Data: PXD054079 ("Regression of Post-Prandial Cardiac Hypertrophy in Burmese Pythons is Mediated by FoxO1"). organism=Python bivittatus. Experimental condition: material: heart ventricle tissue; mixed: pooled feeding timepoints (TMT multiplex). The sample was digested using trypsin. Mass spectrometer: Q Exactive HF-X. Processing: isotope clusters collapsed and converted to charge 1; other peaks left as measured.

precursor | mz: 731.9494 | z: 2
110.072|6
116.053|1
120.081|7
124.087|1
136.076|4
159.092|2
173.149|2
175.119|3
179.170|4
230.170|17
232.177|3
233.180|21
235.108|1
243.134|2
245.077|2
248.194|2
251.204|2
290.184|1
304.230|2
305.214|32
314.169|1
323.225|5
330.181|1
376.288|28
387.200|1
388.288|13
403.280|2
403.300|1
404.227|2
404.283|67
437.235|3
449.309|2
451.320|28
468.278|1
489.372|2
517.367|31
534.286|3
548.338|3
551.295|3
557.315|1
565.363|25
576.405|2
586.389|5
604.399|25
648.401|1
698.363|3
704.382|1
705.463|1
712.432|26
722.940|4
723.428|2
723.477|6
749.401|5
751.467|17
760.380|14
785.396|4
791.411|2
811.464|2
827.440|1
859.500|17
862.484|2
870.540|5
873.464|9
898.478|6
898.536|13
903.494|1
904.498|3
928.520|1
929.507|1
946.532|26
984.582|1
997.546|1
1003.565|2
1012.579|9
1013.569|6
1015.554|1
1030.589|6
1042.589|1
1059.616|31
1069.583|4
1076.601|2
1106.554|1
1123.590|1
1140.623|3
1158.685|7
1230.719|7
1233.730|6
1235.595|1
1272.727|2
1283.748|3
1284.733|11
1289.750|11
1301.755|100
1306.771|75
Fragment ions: 404.283: b1; 305.214: tag ion; 517.367: b2; 1059.616: y6; 376.288: a1; 451.320: y1; 712.432: y3; 946.532: y5; 565.363: y2; 604.399: b3; 751.467: b4; 859.500: y4; 898.536: b5; 1012.579: b6; 120.081: F immonium; 723.477: a4; 1013.569: b6 isotope; 870.540: a5; 586.389: b3-H2O; 722.940: p-H2O++; 548.338: y2-NH3; 489.372: a2; 576.405: a3; 235.108: internal SF; 984.582: a6; 1042.589: y6-NH3; 928.520: y5-H2O; 929.507: y5-NH3
Putative peptide: [TMTpro]-VLSFFNK[TMTpro] (0.99)
Modified residues: a TMTpro tag on the N-terminus and a TMTpro tag on K7; Molecular formula: C58[13C]14H113N11[15N]4O16; Monoisotopic mass: 1461.8841 Da; Mass error: +0.1 ppm; Cleavages seen: 6 of 6; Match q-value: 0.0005